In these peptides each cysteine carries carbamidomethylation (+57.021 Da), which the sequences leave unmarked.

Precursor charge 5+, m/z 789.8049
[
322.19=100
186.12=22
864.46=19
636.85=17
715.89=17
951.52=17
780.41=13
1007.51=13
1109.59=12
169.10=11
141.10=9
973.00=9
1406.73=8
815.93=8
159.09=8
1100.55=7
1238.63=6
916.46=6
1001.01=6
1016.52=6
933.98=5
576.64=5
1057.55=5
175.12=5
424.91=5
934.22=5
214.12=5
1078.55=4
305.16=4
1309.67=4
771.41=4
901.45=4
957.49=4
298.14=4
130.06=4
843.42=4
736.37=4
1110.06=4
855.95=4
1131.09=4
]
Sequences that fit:
  NVQTQETRTLTQFHFLSWPAEGTPASTRPLLDFR | 90%
Modified residues: none
Formula: C177H270N50O53
Calculated monoisotopic mass: 3943.9969 Da
Precursor error: -2.2 ppm
Intensity explained: 78%
Protein's organism: Homo sapiens
Neutral mass: 3943.988 Da
Order not fixed by the main ion series: N1-V2, Q3-H14, G22-T23, P24-D32
Peak labels:
  141.10 internal-PA-CO
  159.09 Imm-W
  169.10 internal-PA
  175.12 y1
  186.12 a2
  214.12 b2
  298.14 internal-PAE
  305.16 y2-NH3
  322.19 y2
  424.91 y11+++
  576.64 y16+++
  636.85 y11++
  715.89 y13++
  771.41 y14-H2O++
  780.41 y14++
  815.93 y15++
  864.46 y16++
  916.46 b15++
  973.00 b16++
  1001.01 y18++
  1007.51 b17-H2O++
  1016.52 b17++
  1057.55 y19++
  1100.55 b18-H2O++
  1131.09 y20++

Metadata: The biological source of the sample is Homo sapiens. Proteolytic enzyme: trypsin. Fragmentation mode: HCD.